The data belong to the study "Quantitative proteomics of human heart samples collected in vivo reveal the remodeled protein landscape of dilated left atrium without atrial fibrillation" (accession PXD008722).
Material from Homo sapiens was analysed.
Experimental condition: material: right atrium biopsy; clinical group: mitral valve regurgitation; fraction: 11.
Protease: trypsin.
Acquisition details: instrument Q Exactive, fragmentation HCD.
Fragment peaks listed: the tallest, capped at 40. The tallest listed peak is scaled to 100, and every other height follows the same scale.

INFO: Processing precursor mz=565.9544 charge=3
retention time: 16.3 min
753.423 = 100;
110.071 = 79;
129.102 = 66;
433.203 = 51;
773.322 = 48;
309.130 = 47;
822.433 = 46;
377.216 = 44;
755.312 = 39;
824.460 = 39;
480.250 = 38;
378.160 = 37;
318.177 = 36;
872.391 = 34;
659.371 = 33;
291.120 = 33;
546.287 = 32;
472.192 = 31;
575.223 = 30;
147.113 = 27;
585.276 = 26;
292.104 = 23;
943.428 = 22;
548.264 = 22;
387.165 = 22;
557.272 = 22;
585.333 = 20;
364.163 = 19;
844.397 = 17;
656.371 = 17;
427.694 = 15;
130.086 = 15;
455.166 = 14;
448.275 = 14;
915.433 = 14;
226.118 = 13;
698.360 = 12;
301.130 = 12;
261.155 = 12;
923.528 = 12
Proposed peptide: EREC(cam)PTVAPAHSLTK
Confidence in the match: 0.99
Mods: carbamidomethylation on C4
Elemental formula: C71H118N22O24S
Intensity explained: 58%
Source protein: LIM and calponin homology domains-containing protein 1 (LIMCH1, Q9UPQ0)
Order not fixed by the main ion series: E1-C4, P5-T6, S12-T14
Matched peaks:
753.423 = 100 (y7);
110.071 = 79 (imm H);
129.102 = 66 (y1-H2O);
433.203 = 51 (?);
773.322 = 48 (b6);
309.130 = 47 (?);
822.433 = 46 (?);
377.216 = 44 (y7²⁺);
755.312 = 39 (b6-H2O);
824.460 = 39 (y8);
480.250 = 38 (?);
378.160 = 37 (b6-H2O²⁺);
318.177 = 36 (?);
872.391 = 34 (b7);
659.371 = 33 (?);
291.120 = 33 (?);
546.287 = 32 (?);
472.192 = 31 (?);
575.223 = 30 (b4);
147.113 = 27 (y1);
585.276 = 26 (?);
292.104 = 23 (?);
943.428 = 22 (b8);
548.264 = 22 (?);
387.165 = 22 (b6²⁺);
557.272 = 22 (?);
585.333 = 20 (y5);
364.163 = 19 (?);
844.397 = 17 (a7);
656.371 = 17 (y6);
427.694 = 15 (b7-H2O²⁺);
130.086 = 15 (y1-NH3);
455.166 = 14 (?);
448.275 = 14 (y4);
915.433 = 14 (a8);
226.118 = 13 (?);
698.360 = 12 (?);
301.130 = 12 (?);
261.155 = 12 (?);
923.528 = 12 (y9)